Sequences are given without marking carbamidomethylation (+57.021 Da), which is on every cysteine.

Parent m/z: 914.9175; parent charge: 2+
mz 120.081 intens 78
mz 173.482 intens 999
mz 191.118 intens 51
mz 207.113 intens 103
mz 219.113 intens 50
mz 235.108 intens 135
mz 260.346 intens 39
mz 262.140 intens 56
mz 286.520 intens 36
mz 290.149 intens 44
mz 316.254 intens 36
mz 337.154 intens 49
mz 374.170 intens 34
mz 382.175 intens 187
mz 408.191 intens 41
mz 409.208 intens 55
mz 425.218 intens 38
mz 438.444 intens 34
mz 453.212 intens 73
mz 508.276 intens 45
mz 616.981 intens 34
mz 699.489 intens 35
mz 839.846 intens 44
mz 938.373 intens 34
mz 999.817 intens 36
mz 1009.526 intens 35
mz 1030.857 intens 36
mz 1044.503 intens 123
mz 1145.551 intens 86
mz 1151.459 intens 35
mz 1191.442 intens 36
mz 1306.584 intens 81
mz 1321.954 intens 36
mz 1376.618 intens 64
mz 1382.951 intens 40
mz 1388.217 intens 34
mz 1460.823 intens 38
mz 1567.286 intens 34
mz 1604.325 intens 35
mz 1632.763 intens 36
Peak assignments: 262.140: y2 +DK; 409.208: y3 +F; 508.276: y4 +V; 1044.503: y8; 1145.551: y9 +T; 1376.618: y11 +AC; 235.108: b2 +AY; 382.175: b3 +F; 453.212: b4 +A; 207.113: a2; 425.218: a4; 290.149: int. FAA; 374.170: int. PEF; 120.081: immonium F
Assignment: AYFAACTPEFYVFDK [very strong]
Intensity explained: 36% | Bond coverage: 8 of 14 | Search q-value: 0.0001 | Protein match: Thioredoxin domain-containing protein (CHLRE_17g715500v5, A8JDA2) | Taxon: Chlamydomonas reinhardtii | Order not fixed by the main ion series: A1-Y2, A5-C6, P8-Y11, D14-K15

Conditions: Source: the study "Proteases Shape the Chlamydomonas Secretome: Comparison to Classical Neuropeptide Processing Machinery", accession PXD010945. The sample analysed here came from Chlamydomonas reinhardtii. Proteins were digested with trypsin. Fragmentation was carried out by HCD, with Orbitrap Fusion as the instrument.